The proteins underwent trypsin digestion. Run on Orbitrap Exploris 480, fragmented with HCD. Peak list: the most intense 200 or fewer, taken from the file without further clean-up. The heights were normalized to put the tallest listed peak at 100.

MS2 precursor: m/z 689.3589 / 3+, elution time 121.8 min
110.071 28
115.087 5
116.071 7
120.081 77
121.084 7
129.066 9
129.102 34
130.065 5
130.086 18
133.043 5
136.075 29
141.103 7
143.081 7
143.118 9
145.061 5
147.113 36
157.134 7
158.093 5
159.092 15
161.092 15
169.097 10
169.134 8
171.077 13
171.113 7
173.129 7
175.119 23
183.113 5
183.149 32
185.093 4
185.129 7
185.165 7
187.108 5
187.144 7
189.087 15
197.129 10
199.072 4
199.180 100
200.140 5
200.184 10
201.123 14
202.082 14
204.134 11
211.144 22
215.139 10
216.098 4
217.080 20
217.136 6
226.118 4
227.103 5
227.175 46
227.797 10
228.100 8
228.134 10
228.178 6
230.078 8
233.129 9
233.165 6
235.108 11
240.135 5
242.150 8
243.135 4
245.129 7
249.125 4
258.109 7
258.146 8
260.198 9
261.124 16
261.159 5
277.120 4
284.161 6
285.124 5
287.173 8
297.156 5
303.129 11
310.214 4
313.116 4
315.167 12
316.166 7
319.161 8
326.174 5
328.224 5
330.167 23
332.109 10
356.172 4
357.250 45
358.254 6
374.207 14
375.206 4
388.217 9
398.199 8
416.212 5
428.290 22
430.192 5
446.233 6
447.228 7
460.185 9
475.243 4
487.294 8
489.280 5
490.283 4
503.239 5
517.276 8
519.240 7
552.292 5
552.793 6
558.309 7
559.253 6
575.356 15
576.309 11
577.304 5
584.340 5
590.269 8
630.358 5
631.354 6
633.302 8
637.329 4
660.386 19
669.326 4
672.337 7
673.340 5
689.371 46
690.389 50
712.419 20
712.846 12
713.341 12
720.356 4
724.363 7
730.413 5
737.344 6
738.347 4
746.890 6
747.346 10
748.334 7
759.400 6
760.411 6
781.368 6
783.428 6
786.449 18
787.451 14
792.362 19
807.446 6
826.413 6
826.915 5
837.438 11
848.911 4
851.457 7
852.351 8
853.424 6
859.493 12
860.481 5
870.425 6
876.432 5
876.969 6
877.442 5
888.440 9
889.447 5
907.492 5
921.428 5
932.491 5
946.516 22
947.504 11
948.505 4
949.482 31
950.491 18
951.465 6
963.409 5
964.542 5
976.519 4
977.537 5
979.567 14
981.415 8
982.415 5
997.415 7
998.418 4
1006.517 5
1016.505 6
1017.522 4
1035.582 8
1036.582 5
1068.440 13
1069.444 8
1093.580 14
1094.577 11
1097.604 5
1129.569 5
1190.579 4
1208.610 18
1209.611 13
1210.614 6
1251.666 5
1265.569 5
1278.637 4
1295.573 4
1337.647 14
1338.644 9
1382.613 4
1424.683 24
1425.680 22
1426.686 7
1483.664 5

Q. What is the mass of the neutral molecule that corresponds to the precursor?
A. The neutral mass is 2065.055 Da, from (m/z − 1.00728) × 3.

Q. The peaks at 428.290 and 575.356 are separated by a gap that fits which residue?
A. The separation is 147.066, consistent with phenylalanine (F) at residue mass 147.068.

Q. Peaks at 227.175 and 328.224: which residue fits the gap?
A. Gap: 101.049 | Match: threonine (T) | Residue mass: 101.048

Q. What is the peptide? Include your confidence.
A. LLTSGGLSEDFSFHFAPLK (very strong)

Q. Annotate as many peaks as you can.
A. 147.113: y1 | 260.198: y2 | 357.250: y3 | 428.290: y4 | 575.356: y5 | 712.419: y6 | 859.493: y7 | 946.516: y8 | 1093.580: y9 | 1208.610: y10 | 1337.647: y11 | 669.326: y11^2+ | 1424.683: y12 | 712.846: y12^2+ | 826.413: y15^2+ | 227.175: b2 | 328.224: b3 | 129.102: y1-18 | 130.086: y1-17 | 310.214: b3-18 | 951.465: b18-18^2+ | 199.180: a2 | 202.082: internal SGG | 228.134: internal GGL | 240.135: internal GLS-18 | 258.146: internal GLS | 303.129: internal TSGG | 315.167: internal SGGL | 316.166: internal FAP | 330.167: internal LSE | 332.109: internal SED | 356.172: internal HFA | 503.239: internal FHFA | 110.071: imm. H | 120.081: imm. F | 121.084: imm. F isotope | 200.184: a2 isotope | 358.254: y3 isotope | 826.915: y15^2+ isotope | 1094.577: y9 isotope | 1209.611: y10 isotope | 1210.614: y10 2nd isotope | 1338.644: y11 isotope | 1425.680: y12 isotope | 1426.686: y12 2nd isotope

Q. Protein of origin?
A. Translation initiation factor eIF2B subunit beta (Eif2b2, Q99LD9), residues 112 to 130.

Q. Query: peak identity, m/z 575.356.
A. The ion y5 gives the peak at m/z 575.356; it corresponds to the last 5 residues (FAPLK), charge 1+.

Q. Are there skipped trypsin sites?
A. Count: 0.

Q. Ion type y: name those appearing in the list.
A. y1, y2, y3, y4, y5, y6, y7, y8, y9, y10, y11, y12 and y15.